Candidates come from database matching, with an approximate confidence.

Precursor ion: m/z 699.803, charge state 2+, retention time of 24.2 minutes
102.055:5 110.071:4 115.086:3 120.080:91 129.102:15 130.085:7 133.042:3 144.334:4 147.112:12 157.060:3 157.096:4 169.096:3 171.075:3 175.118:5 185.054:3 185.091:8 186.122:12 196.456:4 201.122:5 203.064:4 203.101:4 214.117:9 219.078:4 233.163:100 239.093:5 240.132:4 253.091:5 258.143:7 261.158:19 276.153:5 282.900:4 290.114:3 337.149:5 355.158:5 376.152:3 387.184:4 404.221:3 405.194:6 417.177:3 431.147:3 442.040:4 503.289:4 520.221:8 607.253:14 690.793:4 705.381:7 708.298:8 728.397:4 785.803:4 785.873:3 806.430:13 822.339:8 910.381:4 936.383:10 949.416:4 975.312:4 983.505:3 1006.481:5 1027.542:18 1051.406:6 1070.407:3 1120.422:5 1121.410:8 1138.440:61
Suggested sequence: FISDNNTSDEEK 0.99
Modified residues: none; Chemical formula: C57H87N15O26; Theoretical neutral mass: 1397.5947 Da; Matched intensity: 69%; Bonds covered: 10 of 11; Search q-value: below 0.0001; Protein match: Uncharacterized LOC115591284 (LOC115591284, A0A671UTC1); Species: Sparus aurata; Measured neutral mass: 1397.591 Da; Residues whose order the peaks leave open: F1-I2
Matched peaks: 102.055 -> imm(E) | 120.080 -> imm(F) | 129.102 -> y1-H2O | 130.085 -> y1-NH3 | 147.112 -> y1 | 185.054 -> int SD-H2O | 201.122 -> int IS | 203.064 -> int SD | 233.163 -> a2 | 258.143 -> y2-H2O | 261.158 -> b2 | 276.153 -> y2 | 387.184 -> y3-H2O | 405.194 -> y3 | 431.147 -> int SDNN | 520.221 -> y4 | 607.253 -> y5 | 690.793 -> prec-H2O++ | 708.298 -> y6 | 822.339 -> y7 | 936.383 -> y8 | 1051.406 -> y9 | 1120.422 -> y10-H2O | 1121.410 -> y10-NH3 | 1138.440 -> y10

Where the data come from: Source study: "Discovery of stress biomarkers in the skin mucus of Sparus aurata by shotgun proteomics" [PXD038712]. Source organism: Sparus aurata. The sample: material: skin mucus; treatment: hypoxia. The peptides come from proteins digested with trypsin. Tandem mass spectra were obtained on Q Exactive.